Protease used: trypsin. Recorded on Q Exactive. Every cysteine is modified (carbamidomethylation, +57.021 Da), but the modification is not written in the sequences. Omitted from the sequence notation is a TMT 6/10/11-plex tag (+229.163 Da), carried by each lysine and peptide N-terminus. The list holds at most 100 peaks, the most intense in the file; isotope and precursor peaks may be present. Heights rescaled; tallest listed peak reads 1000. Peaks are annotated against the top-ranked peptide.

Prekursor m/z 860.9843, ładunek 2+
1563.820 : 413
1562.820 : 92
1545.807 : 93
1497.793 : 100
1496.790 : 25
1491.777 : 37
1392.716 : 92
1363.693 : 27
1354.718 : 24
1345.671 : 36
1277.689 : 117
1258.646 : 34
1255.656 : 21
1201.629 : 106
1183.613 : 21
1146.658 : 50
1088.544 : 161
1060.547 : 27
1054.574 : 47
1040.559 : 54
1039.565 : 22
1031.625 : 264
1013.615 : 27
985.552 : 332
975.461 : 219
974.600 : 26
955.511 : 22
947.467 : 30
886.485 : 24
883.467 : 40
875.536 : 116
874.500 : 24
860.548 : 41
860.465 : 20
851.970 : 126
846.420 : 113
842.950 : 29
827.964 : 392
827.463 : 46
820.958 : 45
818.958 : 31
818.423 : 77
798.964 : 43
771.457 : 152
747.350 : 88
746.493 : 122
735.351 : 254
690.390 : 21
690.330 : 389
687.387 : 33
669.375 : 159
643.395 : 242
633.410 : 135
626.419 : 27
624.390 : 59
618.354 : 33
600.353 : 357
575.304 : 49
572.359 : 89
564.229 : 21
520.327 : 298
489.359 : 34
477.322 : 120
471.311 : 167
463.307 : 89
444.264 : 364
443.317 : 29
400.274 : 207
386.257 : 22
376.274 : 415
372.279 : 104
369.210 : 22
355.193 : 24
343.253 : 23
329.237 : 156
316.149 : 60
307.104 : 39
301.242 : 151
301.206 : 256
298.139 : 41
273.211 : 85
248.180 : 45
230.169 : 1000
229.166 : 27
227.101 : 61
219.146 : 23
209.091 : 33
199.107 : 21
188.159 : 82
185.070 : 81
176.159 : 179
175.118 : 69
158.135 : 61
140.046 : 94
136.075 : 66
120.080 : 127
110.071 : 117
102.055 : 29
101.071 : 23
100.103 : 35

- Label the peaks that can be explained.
  102.055  imm E
230.169  tag ion
301.242  a1
329.237  b1
376.274  y1
444.264  b2
463.307  y2
520.327  y3
575.304  b3
633.410  y4
690.330  b4
746.493  y5
747.350  b5
818.423  a6
846.420  b6
851.970  precursor-18^2
875.536  y6
947.467  a7
974.600  y7
975.461  b7
1013.615  y8-18
1031.625  y8
1060.547  a8
1088.544  b8
1146.658  y9
1183.613  b9-18
1201.629  b9
1258.646  b10
1277.689  y10
1345.671  b11
1392.716  y11

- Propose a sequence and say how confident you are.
  VDMDGVELLGSK
Match confidence: 99%
Other contenders: none

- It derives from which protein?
  Thyroglobulin type-1 domain-containing protein (NEMVEDRAFT_v1g113598, A7SCV6), residues 29 to 40.